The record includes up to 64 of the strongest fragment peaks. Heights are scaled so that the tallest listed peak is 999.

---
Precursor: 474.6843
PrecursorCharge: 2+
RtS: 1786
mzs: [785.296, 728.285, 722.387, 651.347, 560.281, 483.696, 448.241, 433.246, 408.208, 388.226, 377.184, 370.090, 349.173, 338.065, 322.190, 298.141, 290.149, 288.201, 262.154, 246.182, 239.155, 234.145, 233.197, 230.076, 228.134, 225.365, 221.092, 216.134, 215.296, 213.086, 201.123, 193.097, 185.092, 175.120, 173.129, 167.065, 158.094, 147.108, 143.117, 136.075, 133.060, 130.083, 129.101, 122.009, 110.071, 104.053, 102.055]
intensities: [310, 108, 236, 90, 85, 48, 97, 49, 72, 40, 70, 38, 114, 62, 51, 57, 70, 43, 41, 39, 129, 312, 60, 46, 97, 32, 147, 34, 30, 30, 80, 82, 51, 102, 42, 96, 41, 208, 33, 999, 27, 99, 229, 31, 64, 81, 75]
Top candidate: YGC(mmts)MVDSK (99%)
Calculated monoisotopic mass: 947.3551 Da
Error: -1.1 ppm
Explained intensity: 54%
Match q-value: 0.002
Order taken from the database: S7-K8
Peak labels: 104.053 = imm(M), 129.101 = y1-H2O, 136.075 = imm(Y), 193.097 = a2, 216.134 = y2-H2O, 221.092 = b2, 234.145 = y2, 290.149 = y5(2+), 338.065 = internal GC(mmts)M, 349.173 = y3, 370.090 = b3, 448.241 = y4, 728.285 = y6, 785.296 = y7

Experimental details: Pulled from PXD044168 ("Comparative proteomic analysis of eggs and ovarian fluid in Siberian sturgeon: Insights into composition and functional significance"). The sample was taken from Acipenser baerii. The sample was digested using trypsin. Instrument: Orbitrap Exploris 480.